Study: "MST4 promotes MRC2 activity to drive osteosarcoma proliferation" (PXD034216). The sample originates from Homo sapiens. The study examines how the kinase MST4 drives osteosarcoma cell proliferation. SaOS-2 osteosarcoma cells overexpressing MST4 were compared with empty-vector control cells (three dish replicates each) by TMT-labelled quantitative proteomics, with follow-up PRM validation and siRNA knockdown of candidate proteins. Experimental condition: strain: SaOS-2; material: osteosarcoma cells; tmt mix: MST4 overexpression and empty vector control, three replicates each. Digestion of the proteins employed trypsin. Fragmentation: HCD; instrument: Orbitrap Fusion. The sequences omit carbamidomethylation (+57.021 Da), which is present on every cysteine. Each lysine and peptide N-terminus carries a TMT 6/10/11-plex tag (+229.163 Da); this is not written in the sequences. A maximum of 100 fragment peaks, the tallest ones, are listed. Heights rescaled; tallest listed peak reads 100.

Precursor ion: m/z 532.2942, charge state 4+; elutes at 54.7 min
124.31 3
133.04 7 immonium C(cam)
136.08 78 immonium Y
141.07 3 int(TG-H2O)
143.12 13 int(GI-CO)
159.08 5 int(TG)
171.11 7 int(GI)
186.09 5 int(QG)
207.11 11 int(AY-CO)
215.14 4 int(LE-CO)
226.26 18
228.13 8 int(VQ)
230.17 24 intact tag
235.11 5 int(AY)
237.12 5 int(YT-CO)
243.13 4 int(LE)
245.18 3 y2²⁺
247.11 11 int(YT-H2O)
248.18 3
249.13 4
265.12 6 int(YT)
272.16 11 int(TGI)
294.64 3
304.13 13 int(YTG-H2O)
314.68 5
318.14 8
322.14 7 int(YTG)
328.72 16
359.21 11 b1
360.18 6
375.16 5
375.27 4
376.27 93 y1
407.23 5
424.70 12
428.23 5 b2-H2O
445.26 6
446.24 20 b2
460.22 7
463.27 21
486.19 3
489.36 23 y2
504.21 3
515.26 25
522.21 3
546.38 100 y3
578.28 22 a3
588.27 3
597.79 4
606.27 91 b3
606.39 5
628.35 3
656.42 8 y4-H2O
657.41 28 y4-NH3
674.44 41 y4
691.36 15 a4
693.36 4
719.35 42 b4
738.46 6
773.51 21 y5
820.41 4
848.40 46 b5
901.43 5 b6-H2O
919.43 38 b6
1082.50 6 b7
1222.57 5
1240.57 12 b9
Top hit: ESCLEAYTGIVQGLK
Confidence in the match: high, 99%
Elemental formula: C88[13C]8H158N20[15N]2O29S
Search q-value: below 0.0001
From protein: Importin subunit beta-1 (KPNB1, Q14974)
Protein positions: 763-777